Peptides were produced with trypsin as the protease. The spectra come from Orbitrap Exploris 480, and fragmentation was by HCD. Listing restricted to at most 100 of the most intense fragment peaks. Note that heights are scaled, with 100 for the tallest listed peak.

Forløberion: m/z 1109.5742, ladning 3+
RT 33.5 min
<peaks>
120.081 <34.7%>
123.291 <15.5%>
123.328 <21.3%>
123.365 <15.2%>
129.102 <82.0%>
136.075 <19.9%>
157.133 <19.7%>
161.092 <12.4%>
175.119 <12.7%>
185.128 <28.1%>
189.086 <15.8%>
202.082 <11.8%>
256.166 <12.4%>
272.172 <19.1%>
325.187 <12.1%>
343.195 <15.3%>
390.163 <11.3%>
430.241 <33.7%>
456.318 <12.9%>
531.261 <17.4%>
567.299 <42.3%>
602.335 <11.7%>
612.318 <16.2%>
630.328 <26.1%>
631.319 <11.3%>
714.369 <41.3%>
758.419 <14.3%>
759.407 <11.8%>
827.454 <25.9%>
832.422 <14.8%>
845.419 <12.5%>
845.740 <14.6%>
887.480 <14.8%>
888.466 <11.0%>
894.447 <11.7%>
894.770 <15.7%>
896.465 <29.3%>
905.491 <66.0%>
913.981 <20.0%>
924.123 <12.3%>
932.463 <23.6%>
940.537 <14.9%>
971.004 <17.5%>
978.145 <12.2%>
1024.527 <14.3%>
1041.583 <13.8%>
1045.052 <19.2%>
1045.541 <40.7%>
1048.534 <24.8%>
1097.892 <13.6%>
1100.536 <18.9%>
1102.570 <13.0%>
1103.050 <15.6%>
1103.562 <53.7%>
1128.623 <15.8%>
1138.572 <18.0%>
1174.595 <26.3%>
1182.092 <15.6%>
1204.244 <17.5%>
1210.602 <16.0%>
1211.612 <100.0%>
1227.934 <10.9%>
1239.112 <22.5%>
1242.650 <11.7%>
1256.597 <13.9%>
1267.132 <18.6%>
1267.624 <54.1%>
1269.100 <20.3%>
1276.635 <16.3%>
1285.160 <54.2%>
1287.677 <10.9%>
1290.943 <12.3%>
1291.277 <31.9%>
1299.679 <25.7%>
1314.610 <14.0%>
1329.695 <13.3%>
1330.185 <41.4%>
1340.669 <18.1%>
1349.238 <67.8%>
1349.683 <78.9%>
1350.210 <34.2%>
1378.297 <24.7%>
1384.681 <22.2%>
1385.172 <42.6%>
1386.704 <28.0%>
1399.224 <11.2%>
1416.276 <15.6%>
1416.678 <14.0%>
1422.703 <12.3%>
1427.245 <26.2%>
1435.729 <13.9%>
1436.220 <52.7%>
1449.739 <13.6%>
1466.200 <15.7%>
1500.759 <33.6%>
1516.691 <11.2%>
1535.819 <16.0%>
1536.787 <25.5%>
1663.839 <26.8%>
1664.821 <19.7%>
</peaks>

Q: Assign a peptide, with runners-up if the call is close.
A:
1. ALASMGVKFPEGSFIKYNSGNSTLLFHGTPR (prob. 99%)

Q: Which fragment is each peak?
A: 120.081 [immonium F]; 136.075 [immonium Y]; 157.133 [a(2)]; 161.092 [internal-ST-CO]; 175.119 [y(1)]; 185.128 [b(2)]; 189.086 [internal-ST]; 202.082 [internal-NS]; 256.166 [b(3)]; 272.172 [y(2)]; 325.187 [b(4)-H2O]; 343.195 [b(4)]; 430.241 [y(4)]; 531.261 [b(6)]; 567.299 [y(5)]; 602.335 [a(7)]; 612.318 [b(7)-H2O]; 630.328 [b(7)]; 714.369 [y(6)]; 758.419 [b(8)]; 827.454 [y(7)]; 832.422 [y(15)²⁺]; 887.480 [b(9)-H2O]; 888.466 [b(9)-NH3]; 896.465 [y(16)²⁺]; 905.491 [b(9)]; 913.981 [b(17)²⁺]; 940.537 [y(8)]; 971.004 [b(18)²⁺]; 1041.583 [y(9)]; 1103.562 [parent-H2O³⁺]; 1128.623 [y(10)]; 1211.612 [y(22)²⁺]; 1242.650 [y(11)]; 1276.635 [y(23)-NH3²⁺]; 1285.160 [y(23)²⁺]; 1299.679 [y(12)]; 1340.669 [y(24)-NH3²⁺]; 1386.704 [y(13)]; 1422.703 [b(14)]; 1427.245 [y(26)²⁺]; 1500.759 [y(14)]

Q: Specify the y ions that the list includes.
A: y1, y2, y4, y5, y6, y7, y8, y9, y10, y11, y12, y13, y14, y15, y16, y22, y23 and y26.